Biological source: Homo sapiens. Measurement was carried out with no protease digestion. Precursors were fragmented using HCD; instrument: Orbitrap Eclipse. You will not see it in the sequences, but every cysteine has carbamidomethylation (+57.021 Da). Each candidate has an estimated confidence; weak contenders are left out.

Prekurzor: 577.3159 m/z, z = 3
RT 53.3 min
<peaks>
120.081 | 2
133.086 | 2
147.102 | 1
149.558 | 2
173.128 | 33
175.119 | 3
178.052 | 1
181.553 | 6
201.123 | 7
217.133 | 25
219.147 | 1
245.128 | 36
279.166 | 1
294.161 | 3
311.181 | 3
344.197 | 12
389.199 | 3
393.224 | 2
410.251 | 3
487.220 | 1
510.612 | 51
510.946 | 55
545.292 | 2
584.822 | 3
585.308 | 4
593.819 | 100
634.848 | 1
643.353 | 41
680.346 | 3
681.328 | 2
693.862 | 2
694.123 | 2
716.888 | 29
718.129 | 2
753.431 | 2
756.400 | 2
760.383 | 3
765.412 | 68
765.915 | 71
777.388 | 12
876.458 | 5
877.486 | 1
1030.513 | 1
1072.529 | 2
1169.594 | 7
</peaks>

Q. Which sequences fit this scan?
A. SLPFVPGRVPPSSFSR, probability 99%

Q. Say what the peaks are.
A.
175.119 y1+
777.388 y7+
389.199 y7++
876.458 y8+
545.292 y10++
593.819 y11++
643.353 y12++
716.888 y13++
765.412 y14++
510.612 y14+++
201.123 b2+
245.128 y2-NH3+
1169.594 y11-NH3+
584.822 y11-H2O++
585.308 y11-NH3++
634.848 y12-NH3++
756.400 y14-H2O++
173.128 a2+
311.181 internal PGR
344.197 internal PFV
410.251 internal VPGR
120.081 imm. F
510.946 y14+++ isotope
765.915 y14++ isotope